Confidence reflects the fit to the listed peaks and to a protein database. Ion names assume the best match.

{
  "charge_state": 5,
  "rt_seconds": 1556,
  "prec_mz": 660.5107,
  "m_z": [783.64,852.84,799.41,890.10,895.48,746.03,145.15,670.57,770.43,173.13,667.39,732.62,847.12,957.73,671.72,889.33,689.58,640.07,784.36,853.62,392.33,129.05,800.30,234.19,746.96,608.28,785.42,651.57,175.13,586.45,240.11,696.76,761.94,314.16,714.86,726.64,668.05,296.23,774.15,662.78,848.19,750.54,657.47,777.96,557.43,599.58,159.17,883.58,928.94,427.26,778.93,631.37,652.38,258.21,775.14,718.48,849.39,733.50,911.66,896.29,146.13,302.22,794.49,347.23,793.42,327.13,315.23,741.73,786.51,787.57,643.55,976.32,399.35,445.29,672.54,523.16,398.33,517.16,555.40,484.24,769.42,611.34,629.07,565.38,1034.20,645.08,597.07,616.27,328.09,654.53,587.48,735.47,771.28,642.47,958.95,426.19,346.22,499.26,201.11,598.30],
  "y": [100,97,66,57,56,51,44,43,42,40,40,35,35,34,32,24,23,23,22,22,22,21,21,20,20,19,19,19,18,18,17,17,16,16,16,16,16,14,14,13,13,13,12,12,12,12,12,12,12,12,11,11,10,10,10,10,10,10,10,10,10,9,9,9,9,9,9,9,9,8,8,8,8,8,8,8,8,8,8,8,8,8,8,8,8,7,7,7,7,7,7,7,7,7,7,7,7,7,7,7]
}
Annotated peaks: y1 at 175.13; y6++ at 392.33; y9++ at 557.43; y11++ at 670.57; y14+++ at 565.38; y15++ at 911.66; y16++ at 976.32; y18+++ at 732.62; y19+++ at 770.43; y20+++ at 799.41; y21+++ at 852.84; y22+++ at 895.48; b2 at 173.13; b3 at 302.22; b5 at 517.16; b6 at 616.27; b5-H2O at 499.26; a2 at 145.15; y6 or y13++ at 783.64
ID: TAEQSVQC[Carbamidomethyl]SLEDEKKPEPETNDTHRVDR
Match probability: 99%
Mods: carbamidomethylation on C8 | Formula: C133H216N42O54S | Error: +0.1 ppm | Explained intensity: 36% | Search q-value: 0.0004 | From protein: Uncharacterized protein (TGME49_315510, A0A125YVR2) | Residues: 125-152 | Residues whose order the peaks leave open: T1-A2, Q4-S5, E11-D12, K15-E17, P18-E19, T20-D22, T23-D27

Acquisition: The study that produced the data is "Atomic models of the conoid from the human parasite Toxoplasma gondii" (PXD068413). Species: Toxoplasma gondii. The protease here was trypsin. The measurements were made on Orbitrap Eclipse. Fragment masses are of low resolution, good to about 0.5 m/z.